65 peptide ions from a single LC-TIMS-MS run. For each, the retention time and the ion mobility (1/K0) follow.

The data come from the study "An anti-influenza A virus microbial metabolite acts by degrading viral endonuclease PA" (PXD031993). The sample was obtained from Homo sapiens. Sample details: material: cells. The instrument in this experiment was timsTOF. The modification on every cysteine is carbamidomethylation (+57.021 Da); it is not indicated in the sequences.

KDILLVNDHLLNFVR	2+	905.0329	63.8	1.187
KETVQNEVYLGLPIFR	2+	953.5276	70.6	1.161
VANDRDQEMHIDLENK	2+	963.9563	22.0	1.143
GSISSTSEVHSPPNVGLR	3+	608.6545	27.6	0.831
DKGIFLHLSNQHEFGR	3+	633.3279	37.1	0.890
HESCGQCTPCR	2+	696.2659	6.4	0.944
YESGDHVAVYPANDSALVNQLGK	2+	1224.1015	47.7	1.301
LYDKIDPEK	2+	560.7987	16.1	0.889
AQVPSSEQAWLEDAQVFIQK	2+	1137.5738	79.4	1.271
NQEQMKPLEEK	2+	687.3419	10.3	0.989
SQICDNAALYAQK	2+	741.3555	25.5	1.007
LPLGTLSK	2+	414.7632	31.6	0.777
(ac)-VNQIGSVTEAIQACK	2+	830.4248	47.7	1.077
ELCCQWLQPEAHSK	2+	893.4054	36.1	1.098
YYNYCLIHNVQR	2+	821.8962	33.5	1.106
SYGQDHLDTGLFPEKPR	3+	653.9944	35.3	0.952
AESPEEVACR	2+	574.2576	11.4	0.883
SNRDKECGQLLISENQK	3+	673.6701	15.4	0.887
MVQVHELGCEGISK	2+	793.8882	27.0	1.071
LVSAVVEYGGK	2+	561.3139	30.6	0.883
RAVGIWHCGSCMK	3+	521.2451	16.8	0.839
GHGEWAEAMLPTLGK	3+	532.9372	54.6	0.770
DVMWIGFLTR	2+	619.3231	83.9	0.949
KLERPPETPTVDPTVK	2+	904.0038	22.0	1.117
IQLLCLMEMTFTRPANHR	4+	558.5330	79.4	0.827
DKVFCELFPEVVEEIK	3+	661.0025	79.8	0.907
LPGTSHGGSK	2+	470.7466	6.5	0.811
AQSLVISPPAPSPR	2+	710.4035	40.7	1.006
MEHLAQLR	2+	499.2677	16.0	0.870
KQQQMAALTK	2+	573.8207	8.8	0.936
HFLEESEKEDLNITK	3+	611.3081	29.4	0.903
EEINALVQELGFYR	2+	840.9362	80.2	1.094
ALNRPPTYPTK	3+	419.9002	13.5	0.767
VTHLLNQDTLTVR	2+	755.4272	33.3	1.055
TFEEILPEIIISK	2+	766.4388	80.6	1.048
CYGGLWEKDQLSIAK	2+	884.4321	45.5	1.144
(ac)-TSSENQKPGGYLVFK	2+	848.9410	76.0	1.092
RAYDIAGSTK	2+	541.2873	9.2	0.909
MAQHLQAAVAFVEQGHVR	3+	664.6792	43.4	0.965
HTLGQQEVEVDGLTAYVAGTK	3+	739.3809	52.4	1.006
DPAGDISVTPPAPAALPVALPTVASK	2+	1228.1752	79.0	1.337
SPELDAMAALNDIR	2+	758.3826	67.4	1.029
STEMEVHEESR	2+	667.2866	7.8	0.973
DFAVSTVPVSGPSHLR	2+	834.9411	43.2	1.120
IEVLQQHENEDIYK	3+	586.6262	29.8	0.846
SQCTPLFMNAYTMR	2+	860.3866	59.1	1.094
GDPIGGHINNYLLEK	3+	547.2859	43.6	0.807
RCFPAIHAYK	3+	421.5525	17.7	0.759
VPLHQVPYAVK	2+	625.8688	25.7	0.976
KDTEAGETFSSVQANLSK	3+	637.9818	32.7	0.876
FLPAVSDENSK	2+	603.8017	27.3	0.912
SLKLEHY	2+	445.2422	16.6	0.830
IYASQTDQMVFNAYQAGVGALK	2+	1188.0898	74.1	1.282
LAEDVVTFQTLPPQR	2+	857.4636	54.0	1.089
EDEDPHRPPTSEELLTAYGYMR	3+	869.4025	53.0	0.965
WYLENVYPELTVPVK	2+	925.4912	78.8	1.149
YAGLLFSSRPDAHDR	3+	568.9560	32.9	0.859
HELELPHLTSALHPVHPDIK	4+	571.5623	45.4	0.945
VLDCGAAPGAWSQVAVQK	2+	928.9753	46.4	1.149
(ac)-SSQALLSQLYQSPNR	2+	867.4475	50.4	1.115
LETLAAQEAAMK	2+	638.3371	35.2	0.947
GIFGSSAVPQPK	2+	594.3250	39.0	0.913
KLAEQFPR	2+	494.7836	15.5	0.847
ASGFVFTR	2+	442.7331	34.6	0.807
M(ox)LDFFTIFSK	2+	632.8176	83.6	0.926